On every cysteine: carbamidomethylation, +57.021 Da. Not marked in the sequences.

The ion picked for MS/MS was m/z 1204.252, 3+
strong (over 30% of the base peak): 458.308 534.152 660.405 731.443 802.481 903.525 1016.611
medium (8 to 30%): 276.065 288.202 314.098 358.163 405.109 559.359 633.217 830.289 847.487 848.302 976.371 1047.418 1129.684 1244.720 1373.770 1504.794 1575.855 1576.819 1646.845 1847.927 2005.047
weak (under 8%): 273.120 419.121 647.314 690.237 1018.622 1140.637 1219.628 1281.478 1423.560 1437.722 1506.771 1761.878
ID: DCEEVGSAGAAYAAAALGVSNAAMEDLLTAATTGILR, probability 0.99
PTMs: only the fixed ones; Theoretical neutral mass: 3609.7291 Da; Explained intensity: 87%; Species: Homo sapiens
What each peak is:
mz,ion
273.120,internal-SNA
276.065,b2
288.202,y2
358.163,internal-EEV
405.109,b3
419.121,internal-CEE
458.308,y4
534.152,b4
559.359,y5
633.217,b5
660.405,y6
690.237,b6
731.443,y7
802.481,y8
830.289,b8-H2O
848.302,b8
903.525,y9
976.371,b10
1016.611,y10
1047.418,b11
1129.684,y11
1244.720,y12
1373.770,y13
1423.560,b15
1504.794,y14
1575.855,y15
1847.927,y18

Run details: Species sampled: Homo sapiens. Protease for the digest: trypsin. The method of fragmentation was HCD.